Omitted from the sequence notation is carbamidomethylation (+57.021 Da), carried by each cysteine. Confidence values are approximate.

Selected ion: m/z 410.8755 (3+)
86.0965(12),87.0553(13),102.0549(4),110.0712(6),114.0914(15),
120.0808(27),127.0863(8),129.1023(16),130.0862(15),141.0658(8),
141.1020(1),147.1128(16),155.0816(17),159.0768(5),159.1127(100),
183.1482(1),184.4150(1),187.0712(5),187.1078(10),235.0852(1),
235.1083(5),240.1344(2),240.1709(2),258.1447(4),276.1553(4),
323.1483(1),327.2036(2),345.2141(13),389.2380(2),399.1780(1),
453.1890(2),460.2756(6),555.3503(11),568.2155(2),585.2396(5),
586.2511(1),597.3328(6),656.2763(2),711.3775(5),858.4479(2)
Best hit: SVADFNHALEK
P(correct): 0.99
Competing matches: nothing close
Molecular formula: C54H83N15O18 | Monoisotopic mass: 1229.6041 Da | Matched intensity: 73% | Bonds covered: 9 of 10 | Order taken from the database: S1-V2
Fragment ions:
86.0965(12) "immonium L/I",87.0553(13) "immonium N",102.0549(4) "immonium E",110.0712(6) "immonium H",114.0914(15) "unassigned",
120.0808(27) "immonium F",127.0863(8) "unassigned",129.1023(16) "y1-H2O",130.0862(15) "y1-NH3",141.0658(8) "unassigned",
141.1020(1) "unassigned",147.1128(16) "y1",155.0816(17) "unassigned",159.0768(5) "int. AD-CO",159.1127(100) "a2",
183.1482(1) "unassigned",184.4150(1) "unassigned",187.0712(5) "int. AD",187.1078(10) "b2",235.0852(1) "unassigned",
235.1083(5) "unassigned",240.1344(2) "b3-H2O",240.1709(2) "unassigned",258.1447(4) "b3",276.1553(4) "y2",
323.1483(1) "int. NHA",327.2036(2) "unassigned",345.2141(13) "unassigned",389.2380(2) "y3",399.1780(1) "int. FNH",
453.1890(2) "unassigned",460.2756(6) "y4",555.3503(11) "unassigned",568.2155(2) "unassigned",585.2396(5) "unassigned",
586.2511(1) "unassigned",597.3328(6) "y5",656.2763(2) "unassigned",711.3775(5) "y6",858.4479(2) "y7"

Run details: Sample conditions: organism: Helicobacter pylori. The peptides come from proteins digested with trypsin.